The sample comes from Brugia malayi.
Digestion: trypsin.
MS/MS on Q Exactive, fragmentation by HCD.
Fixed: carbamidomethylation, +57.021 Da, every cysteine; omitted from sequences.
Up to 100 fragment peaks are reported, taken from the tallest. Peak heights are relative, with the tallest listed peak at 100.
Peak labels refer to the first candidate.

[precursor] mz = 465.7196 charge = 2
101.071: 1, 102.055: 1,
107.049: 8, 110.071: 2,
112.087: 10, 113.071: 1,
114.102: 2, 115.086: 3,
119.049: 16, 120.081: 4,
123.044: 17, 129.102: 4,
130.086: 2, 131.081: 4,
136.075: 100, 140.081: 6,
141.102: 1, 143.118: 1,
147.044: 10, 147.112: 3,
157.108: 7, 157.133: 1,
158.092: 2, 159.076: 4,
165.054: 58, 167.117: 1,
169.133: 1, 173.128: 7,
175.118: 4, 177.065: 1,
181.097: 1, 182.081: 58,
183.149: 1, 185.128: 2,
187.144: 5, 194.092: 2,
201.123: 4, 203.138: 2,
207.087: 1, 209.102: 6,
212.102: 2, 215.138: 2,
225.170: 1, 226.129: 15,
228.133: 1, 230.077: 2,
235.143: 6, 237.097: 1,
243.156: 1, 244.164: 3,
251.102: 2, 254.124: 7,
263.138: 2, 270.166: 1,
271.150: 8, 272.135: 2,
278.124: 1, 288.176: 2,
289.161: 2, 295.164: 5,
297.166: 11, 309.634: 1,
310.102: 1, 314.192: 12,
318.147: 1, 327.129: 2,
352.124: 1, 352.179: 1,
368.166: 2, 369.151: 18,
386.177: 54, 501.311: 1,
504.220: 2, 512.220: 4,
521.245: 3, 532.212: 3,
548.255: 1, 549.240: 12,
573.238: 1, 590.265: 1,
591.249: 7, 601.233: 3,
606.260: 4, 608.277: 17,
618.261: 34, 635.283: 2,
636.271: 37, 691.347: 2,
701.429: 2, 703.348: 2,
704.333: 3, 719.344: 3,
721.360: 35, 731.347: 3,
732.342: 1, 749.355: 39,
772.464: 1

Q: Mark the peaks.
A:
ion	m/z
Imm-R-NH3	112.087
Imm-Y	136.075
internal-SL-CO	173.128
y1	182.081
internal-SL	201.123
internal-ND	230.077
a2	243.156
internal-YS	251.102
b2-NH3	254.124
b2	271.150
y2	295.164
b5-H2O(2+)	309.634
b3-H2O	368.166
b3-NH3	369.151
b3	386.177
a4	521.245
b4-NH3	532.212
b4	549.240
a5	608.277
b5-H2O	618.261
b5	636.271
a6	721.360
b6-H2O	731.347
b6	749.355

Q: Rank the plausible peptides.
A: RNDYSLY
Confidence: 0.98

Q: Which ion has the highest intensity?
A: The ion at m/z 136.075 is Imm-Y, corresponding to the immonium ion of tyrosine.